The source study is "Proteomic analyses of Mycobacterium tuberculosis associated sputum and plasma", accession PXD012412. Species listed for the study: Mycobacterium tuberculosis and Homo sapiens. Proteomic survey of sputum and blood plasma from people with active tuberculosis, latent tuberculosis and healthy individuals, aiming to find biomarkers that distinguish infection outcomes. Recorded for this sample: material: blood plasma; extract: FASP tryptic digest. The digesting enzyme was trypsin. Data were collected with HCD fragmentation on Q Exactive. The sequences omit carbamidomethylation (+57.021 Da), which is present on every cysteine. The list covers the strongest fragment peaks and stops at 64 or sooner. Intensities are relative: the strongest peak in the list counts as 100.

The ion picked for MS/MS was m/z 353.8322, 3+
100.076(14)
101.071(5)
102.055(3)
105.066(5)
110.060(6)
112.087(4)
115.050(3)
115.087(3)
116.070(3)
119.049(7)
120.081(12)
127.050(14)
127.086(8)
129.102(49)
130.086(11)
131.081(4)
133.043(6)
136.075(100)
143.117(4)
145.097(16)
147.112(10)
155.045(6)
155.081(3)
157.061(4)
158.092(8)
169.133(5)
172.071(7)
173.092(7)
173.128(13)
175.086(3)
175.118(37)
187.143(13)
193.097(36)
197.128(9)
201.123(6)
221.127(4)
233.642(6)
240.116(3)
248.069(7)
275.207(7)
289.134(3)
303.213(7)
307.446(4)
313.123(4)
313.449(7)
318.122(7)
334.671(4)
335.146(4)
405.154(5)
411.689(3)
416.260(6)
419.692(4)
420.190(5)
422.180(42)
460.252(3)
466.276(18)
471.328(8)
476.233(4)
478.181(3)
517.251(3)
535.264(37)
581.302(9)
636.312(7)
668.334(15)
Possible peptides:
1. GYGNSDYKR (99%)
Precursor mass error: -3.2 ppm
Matched intensity: 36%
Bonds covered: 5 of 8
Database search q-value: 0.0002
Taxon: Homo sapiens
Observed mass: 1058.475 Da
Order taken from the database: G1-N4
Ion assignments:
136.075 → immonium Y
175.118 → y1
193.097 → a2
466.276 → y3
668.334 → y5
581.302 → y4
158.092 → y1-NH3
303.213 → y2
233.642 → y3++
334.671 → y5++
112.087 → immonium R-NH3
411.689 → y7-NH3++